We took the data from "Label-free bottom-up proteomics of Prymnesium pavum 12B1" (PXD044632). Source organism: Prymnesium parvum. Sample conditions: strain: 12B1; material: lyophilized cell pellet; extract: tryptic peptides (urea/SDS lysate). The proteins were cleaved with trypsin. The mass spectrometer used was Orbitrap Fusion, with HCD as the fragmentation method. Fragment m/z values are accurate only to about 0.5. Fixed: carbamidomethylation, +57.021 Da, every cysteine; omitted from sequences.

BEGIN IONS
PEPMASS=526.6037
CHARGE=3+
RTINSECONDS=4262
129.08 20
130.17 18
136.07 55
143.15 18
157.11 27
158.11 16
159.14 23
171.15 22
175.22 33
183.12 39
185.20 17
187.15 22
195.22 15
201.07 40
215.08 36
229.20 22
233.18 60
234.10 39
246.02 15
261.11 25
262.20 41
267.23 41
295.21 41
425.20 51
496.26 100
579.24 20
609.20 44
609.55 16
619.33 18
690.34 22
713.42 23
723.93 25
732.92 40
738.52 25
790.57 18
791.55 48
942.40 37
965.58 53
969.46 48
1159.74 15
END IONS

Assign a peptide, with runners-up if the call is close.
LGTFGHGAVELAYSR (prob. 99%)

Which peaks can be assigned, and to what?
ion	m/z
y4	496.26
Imm-Y	136.07
y9	965.58
y3	425.20
b10	969.46
y5	609.20
y2	262.20
y14²⁺	732.92
y1	175.22
y1-H2O	157.11
y6	738.52
y14-H2O²⁺	723.93
a8	713.42
b2	171.15
a2	143.15
y11	1159.74